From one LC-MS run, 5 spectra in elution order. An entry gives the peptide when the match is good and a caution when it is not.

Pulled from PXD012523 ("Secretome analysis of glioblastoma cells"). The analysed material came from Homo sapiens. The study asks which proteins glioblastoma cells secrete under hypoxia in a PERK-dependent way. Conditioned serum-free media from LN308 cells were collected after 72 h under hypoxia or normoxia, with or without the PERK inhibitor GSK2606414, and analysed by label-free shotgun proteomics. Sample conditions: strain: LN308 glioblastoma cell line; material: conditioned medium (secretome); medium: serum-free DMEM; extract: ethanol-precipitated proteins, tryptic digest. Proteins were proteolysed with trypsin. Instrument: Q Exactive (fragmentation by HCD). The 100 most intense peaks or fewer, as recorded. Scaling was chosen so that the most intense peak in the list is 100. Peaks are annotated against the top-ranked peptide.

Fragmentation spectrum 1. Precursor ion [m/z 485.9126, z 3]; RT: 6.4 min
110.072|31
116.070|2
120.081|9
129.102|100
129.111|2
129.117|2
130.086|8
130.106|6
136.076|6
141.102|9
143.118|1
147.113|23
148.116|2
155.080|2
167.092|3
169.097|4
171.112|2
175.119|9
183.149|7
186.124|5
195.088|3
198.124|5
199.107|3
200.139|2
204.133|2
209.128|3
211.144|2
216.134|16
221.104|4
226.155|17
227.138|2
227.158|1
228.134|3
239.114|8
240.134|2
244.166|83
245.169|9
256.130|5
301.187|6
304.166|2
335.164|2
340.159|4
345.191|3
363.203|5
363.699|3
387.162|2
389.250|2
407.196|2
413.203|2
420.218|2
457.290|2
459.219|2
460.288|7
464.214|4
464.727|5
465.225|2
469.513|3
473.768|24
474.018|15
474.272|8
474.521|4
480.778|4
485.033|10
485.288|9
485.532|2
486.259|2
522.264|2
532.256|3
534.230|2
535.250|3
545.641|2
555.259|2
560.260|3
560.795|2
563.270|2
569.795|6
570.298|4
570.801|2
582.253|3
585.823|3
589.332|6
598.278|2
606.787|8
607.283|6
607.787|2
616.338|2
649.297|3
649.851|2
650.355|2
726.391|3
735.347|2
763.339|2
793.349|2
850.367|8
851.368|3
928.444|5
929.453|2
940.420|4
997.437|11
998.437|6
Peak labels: -
Best hit: no confident match
Neutral mass: 1454.716 Da

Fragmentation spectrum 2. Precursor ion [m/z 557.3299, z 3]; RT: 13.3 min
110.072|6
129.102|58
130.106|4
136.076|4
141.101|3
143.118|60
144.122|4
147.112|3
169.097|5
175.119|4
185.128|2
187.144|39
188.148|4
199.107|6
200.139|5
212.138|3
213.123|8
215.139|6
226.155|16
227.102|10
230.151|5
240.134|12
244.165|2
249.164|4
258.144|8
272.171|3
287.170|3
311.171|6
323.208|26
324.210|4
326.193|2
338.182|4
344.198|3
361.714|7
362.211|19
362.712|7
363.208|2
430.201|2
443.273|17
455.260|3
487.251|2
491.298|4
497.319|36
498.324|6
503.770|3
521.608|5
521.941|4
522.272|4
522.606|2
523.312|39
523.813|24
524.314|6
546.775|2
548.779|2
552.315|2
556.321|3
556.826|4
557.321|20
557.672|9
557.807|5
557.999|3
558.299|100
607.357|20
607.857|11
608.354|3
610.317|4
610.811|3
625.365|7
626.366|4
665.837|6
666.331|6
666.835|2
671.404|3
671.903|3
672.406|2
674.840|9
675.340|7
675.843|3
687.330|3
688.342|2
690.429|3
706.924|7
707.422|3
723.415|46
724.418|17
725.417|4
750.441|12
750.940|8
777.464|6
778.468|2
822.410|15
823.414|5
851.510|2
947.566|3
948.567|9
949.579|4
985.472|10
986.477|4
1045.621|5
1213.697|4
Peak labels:
int PA-CO	141.10
a(1)	143.12
a(1)+i	144.12
int PA	169.10
y(1)	175.12
int PE-CO	199.11
int AK	200.14
int KP	226.16
int PE	227.10
a(2)	230.15
b(2)-H2O	240.13
y(4)²⁺	249.16
b(2)	258.14
y(2)	272.17
int SAK	287.17
b(3)-H2O	311.17
int PPK	323.21
int PPK+i	324.21
b(7)²⁺	361.71
y(6)²⁺	362.21
y(6)²⁺+i	362.71
int PAPPK	491.30
y(4)	497.32
y(4)+i	498.32
y(9)²⁺	523.31
y(9)²⁺+i	523.81
y(9)²⁺+2i	524.31
y(11)²⁺	607.36
y(11)²⁺+i	607.86
y(11)²⁺+2i	608.35
b(6)	625.37
b(6)+i	626.37
y(12)²⁺	671.40
y(12)²⁺+i	671.90
y(12)²⁺+2i	672.41
y(13)²⁺	706.92
y(13)²⁺+i	707.42
y(6)	723.42
y(6)+i	724.42
y(6)+2i	725.42
y(14)²⁺	750.44
y(14)²⁺+i	750.94
y(7)	851.51
b(9)	947.57
y(8)	948.57
y(8)+i	949.58
y(9)	1045.62
y(11)	1213.70
Best hit: (+57.02)-LSAKPAPPKPEPKPR (favoured)
Neutral mass: 1668.968 Da

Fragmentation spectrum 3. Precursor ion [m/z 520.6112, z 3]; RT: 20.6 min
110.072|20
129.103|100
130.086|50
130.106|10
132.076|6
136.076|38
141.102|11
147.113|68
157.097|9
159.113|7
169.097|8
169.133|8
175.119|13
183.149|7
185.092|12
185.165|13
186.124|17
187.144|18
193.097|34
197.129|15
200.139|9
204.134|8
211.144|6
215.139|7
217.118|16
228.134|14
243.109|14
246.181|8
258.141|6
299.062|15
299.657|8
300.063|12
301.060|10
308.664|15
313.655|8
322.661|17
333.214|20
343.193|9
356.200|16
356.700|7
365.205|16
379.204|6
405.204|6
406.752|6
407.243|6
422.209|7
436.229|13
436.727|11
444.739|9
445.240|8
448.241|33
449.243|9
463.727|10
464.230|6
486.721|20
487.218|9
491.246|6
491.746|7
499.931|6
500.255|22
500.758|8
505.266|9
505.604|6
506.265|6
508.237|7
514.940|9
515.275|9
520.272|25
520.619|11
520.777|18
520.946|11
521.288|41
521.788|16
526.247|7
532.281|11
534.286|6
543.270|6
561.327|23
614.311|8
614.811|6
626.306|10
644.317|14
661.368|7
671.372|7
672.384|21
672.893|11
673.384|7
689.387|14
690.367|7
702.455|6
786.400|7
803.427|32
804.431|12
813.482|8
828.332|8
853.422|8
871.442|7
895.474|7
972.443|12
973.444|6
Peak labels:
immonium H	110.07
y(1)-H2O	129.10
y(1)-NH3	130.09
y(1)-H2O+i	130.11
immonium Y	136.08
y(1)	147.11
int TL-CO	187.14
int TL-H2O	197.13
int LN-CO	200.14
int TL	215.14
int LN	228.13
int NQ	243.11
y(2)	246.18
b(5)-H2O²⁺	313.66
b(5)²⁺	322.66
y(3)	333.21
b(6)²⁺	379.20
b(7)²⁺	436.23
b(7)²⁺+i	436.73
y(4)	448.24
y(4)+i	449.24
b(8)-H2O²⁺	491.25
b(8)-NH3²⁺	491.75
b(8)²⁺	500.26
b(8)²⁺+i	500.76
precursor-NH3³⁺	514.94
a(4)	515.28
b(4)-NH3	526.25
b(4)	543.27
y(5)	561.33
b(10)²⁺	614.31
b(10)²⁺+i	614.81
b(5)-H2O	626.31
b(5)	644.32
y(6)-H2O	671.37
y(6)	689.39
y(7)-NH3	786.40
y(7)	803.43
y(7)+i	804.43
b(7)	871.44
Best hit: (+57.02)-GYKHTLNQIDSVK (uncertain) or GYKH(+57.02)TLNQIDSVK (outside chance)
Neutral mass: 1558.812 Da

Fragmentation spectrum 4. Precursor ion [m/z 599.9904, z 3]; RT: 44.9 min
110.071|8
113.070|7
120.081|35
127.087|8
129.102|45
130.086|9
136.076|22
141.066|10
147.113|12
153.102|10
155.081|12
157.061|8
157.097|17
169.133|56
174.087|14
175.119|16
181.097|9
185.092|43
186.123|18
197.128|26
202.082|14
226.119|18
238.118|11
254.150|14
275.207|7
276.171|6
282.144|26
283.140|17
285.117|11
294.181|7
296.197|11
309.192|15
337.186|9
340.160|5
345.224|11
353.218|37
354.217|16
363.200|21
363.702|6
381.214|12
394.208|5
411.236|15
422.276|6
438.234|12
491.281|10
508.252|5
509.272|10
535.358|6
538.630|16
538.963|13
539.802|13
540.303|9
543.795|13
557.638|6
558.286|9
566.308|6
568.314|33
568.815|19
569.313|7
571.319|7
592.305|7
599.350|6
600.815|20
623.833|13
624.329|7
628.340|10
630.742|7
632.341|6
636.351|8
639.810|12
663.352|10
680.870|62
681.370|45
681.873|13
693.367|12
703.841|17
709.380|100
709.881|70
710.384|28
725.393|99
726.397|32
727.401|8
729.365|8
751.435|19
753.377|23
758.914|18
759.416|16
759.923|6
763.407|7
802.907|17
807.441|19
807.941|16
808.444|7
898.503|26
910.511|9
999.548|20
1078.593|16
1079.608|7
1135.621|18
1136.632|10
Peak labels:
int GP-CO	127.09
int GP	155.08
a(2)	157.10
int PV-CO	169.13
y(1)	175.12
b(2)	185.09
int GK	186.12
int PV	197.13
int PQ	226.12
a(3)	254.15
b(3)	282.14
int GPQ	283.14
int GPQG	340.16
y(3)	345.22
a(4)	353.22
a(4)+i	354.22
y(7)²⁺	363.20
y(7)²⁺+i	363.70
b(4)	381.21
b(5)	438.23
y(10)²⁺	491.28
int PQGPAG	508.25
y(17)³⁺	538.63
y(17)³⁺+i	538.96
y(11)²⁺	539.80
y(11)²⁺+i	540.30
y(18)³⁺	557.64
y(12)²⁺	568.31
y(12)²⁺+i	568.82
y(12)²⁺+2i	569.31
y(5)	571.32
y(13)-NH3²⁺	623.83
y(13)-NH3²⁺+i	624.33
y(6)	628.34
y(13)²⁺	632.34
b(7)	663.35
y(14)²⁺	680.87
y(14)²⁺+i	681.37
y(14)²⁺+2i	681.87
y(15)²⁺	709.38
y(15)²⁺+i	709.88
y(15)²⁺+2i	710.38
y(7)	725.39
y(7)+i	726.40
y(7)+2i	727.40
y(16)²⁺	758.91
y(16)²⁺+i	759.42
y(16)²⁺+2i	759.92
y(17)²⁺	807.44
y(17)²⁺+i	807.94
y(17)²⁺+2i	808.44
y(9)	910.51
y(11)	1078.59
y(12)	1135.62
y(12)+i	1136.63
Best hit: (+26.02)-TGPVGPQGPAGKPGPEGLR (favoured)
Neutral mass: 1796.949 Da

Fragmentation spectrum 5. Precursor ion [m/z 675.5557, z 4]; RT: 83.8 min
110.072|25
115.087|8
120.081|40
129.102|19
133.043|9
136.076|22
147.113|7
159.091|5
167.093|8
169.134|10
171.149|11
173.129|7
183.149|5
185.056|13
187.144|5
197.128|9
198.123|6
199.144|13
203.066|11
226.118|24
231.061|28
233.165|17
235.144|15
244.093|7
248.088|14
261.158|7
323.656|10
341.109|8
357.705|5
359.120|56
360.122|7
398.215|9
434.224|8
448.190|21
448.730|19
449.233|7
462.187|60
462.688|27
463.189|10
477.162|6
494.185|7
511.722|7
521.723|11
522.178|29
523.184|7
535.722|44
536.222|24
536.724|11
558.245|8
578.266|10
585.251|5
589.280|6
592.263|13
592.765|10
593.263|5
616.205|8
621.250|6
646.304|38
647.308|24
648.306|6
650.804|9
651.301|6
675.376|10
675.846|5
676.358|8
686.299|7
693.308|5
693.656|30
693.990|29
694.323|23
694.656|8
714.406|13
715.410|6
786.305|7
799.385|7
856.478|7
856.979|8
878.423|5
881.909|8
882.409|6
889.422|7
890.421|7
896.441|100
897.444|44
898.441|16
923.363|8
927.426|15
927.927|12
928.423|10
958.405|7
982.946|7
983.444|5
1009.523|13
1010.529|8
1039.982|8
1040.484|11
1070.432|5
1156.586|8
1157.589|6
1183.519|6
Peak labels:
immonium H	110.07
immonium F	120.08
y(1)-H2O	129.10
immonium C(cam)	133.04
immonium Y	136.08
y(1)	147.11
int VP-CO	169.13
int VP	197.13
int PQ-CO	198.12
a(2)	203.07
int PQ	226.12
b(2)	231.06
int FI-CO	233.17
int DQ	244.09
int FI	261.16
b(3)-H2O	341.11
b(3)	359.12
b(3)+i	360.12
y(3)	398.22
a(4)	494.19
b(4)	522.18
b(4)+i	523.18
y(4)	558.25
int PQC(+57.02)DD	616.21
b(5)	621.25
y(5)	686.30
y(17)³⁺	693.66
y(17)³⁺+i	693.99
y(17)³⁺+2i	694.32
y(17)³⁺+3i	694.66
y(6)	799.39
y(7)	896.44
y(7)+i	897.44
y(7)+2i	898.44
y(15)²⁺	927.43
y(15)²⁺+i	927.93
y(15)²⁺+2i	928.42
y(16)-NH3²⁺	982.95
y(16)-NH3²⁺+i	983.44
y(8)	1009.52
y(8)+i	1010.53
y(17)²⁺	1039.98
y(17)²⁺+i	1040.48
y(9)	1156.59
y(9)+i	1157.59
Best hit: DDQYVPQC(+57.02)DDLGHFIPLQC(+57.02)H(+57.02)GK (favoured)
Neutral mass: 2698.194 Da